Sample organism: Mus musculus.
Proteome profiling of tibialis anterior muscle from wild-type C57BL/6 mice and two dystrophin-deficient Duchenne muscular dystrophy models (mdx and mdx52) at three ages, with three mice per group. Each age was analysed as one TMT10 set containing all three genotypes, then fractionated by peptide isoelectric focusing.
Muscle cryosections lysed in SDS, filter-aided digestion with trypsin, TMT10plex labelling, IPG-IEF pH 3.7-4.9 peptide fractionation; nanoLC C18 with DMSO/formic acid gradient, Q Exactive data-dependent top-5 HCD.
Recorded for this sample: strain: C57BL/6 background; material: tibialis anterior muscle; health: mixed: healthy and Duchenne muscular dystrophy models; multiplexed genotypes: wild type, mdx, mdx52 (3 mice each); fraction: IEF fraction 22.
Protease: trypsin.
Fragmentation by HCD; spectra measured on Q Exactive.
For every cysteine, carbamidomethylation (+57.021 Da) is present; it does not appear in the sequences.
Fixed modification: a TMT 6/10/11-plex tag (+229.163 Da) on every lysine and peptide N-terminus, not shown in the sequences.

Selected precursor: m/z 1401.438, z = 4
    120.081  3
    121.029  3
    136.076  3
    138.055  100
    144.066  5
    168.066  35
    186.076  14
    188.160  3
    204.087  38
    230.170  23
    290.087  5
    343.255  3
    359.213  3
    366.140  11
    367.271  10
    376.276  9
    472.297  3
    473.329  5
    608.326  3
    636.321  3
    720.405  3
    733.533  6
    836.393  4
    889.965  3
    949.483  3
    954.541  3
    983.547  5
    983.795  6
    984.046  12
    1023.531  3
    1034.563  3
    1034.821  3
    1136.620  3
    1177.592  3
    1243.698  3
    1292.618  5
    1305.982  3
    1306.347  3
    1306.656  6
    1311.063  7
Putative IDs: unidentified